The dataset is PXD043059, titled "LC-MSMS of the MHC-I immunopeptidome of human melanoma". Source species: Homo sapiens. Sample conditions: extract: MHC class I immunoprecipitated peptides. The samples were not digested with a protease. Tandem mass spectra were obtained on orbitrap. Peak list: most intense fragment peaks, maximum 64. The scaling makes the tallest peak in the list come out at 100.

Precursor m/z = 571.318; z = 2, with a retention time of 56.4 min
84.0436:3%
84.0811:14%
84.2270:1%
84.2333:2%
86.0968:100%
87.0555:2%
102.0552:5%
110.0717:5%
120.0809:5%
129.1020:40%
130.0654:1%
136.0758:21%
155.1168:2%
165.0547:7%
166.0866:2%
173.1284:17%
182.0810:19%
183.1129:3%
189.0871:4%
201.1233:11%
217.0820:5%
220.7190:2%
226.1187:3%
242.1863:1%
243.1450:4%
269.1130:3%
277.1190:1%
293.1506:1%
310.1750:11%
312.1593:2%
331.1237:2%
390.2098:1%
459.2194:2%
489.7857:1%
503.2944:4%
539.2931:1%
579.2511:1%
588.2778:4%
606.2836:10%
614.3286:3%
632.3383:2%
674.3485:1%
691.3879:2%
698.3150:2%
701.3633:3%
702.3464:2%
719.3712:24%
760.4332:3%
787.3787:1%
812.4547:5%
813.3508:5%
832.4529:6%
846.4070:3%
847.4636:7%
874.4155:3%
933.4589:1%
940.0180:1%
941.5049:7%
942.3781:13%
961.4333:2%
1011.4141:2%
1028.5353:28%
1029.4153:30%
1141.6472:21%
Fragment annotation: 182.0810 is y1 +Y | 310.1750 is y2 +K | 812.4547 is y6 | 941.5049 is y7 +E | 1028.5353 is y8 +S | 201.1233 is b2 +IS | 719.3712 is b6 | 832.4529 is b7 +L | 293.1506 is y2-NH3 | 183.1129 is b2-H2O | 312.1593 is b3-H2O | 701.3633 is b6-H2O | 702.3464 is b6-NH3 | 173.1284 is a2 | 189.0871 is int. SE-CO | 217.0820 is int. SE | 242.1863 is int. LK | 243.1450 is int. NK | 331.1237 is int. SEN | 390.2098 is int. NKF | 459.2194 is int. SENK | 503.2944 is int. NKFL | 84.0436 is imm. E-H2O | 84.0811 is imm. K-NH3 | 86.0968 is imm. L/I | 87.0555 is imm. N | 102.0552 is imm. E | 120.0809 is imm. F | 136.0758 is imm. Y
Matches:
1. ISENKFLKY | high, 99%
Modifications: none
Matched intensity: 62%
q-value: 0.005
From protein: Poly(A) RNA polymerase, mitochondrial (MTPAP, Q9NVV4)
Location: 86-94
Organism: Homo sapiens
Residues the ladder does not order: N4-F6